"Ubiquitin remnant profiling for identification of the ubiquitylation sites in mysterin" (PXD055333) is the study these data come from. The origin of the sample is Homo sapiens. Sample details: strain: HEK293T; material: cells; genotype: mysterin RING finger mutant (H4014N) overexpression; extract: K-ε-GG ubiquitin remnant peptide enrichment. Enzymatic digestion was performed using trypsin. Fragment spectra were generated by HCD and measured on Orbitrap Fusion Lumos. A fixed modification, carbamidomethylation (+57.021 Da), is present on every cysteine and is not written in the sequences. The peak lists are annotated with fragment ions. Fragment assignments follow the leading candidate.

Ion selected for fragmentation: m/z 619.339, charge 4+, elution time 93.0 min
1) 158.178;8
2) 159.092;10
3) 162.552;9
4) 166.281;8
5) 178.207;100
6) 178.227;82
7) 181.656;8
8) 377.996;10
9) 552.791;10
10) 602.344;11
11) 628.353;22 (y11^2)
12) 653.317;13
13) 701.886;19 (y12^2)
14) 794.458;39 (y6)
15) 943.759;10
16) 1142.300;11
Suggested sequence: QAAGK[GG]IFEIFGPVAHPFYVLR, 0.60
Measured neutral mass: 2473.327 Da